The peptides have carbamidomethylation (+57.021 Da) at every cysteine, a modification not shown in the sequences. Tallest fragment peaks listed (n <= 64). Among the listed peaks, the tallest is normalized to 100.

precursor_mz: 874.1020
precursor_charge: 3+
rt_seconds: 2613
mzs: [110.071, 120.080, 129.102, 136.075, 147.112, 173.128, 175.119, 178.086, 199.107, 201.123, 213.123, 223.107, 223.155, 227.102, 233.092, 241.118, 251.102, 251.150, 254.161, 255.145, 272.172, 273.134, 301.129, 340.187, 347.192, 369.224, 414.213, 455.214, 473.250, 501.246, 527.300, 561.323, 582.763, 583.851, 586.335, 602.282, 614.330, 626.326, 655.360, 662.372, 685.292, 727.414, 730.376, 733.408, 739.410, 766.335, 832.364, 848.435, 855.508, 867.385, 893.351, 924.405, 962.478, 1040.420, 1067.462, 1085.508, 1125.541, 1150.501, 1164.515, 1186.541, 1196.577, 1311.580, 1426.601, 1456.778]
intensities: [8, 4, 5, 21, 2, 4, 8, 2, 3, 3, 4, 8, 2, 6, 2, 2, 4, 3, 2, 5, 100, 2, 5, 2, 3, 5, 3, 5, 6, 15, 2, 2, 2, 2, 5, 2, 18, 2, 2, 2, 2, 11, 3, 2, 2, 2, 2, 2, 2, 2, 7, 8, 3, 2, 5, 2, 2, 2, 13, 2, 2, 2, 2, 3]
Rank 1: SLYHIIKPEIDFPE(me)GTSEYDPR
Conf.: 0.90
Matched intensity: 82%
Ions assigned: {"H immonium": 110.07, "F immonium": 120.08, "Y immonium": 136.08, "a2+": 173.13, "y1+": 175.12, "internal PE-CO": 199.11, "b2+": 201.12, "internal PE(me)-CO": 213.12, "internal PE(me)-H2O": 223.11, "internal HI-CO": 223.16, "internal PE": 227.10, "internal PE(me)": 241.12, "internal HI": 251.15, "y2-H2O+": 254.16, "y2-NH3+": 255.15, "y2+": 272.17, "internal YH-CO": 273.13, "internal YH": 301.13, "internal PEI": 340.19, "internal LYH": 414.21, "internal PEID": 455.21, "a4+": 473.25, "b4+": 501.25, "internal LYHI": 527.30, "y10++": 582.76, "a5+": 586.34, "internal PEIDF": 602.28, "b5+": 614.33, "b11++": 655.36, "b6+": 727.41, "y6+": 766.34, "b7+": 855.51, "y7+": 867.39, "y8+": 924.41, "y9+": 1067.46, "y10+": 1164.52, "y11+": 1311.58, "y12+": 1426.60, "b12+": 1456.78}

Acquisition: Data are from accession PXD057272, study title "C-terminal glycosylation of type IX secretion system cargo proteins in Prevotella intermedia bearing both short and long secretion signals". Taxon: Prevotella intermedia ATCC 25611 = DSM 20706. The sample: strain: ATCC 25611; medium: brain-heart infusion and tryptic soy broth with hemin, vitamin K and cysteine; time: 24 h growth. Protein cleavage by trypsin. The mass spectrometer used for acquisition was Orbitrap Fusion Lumos.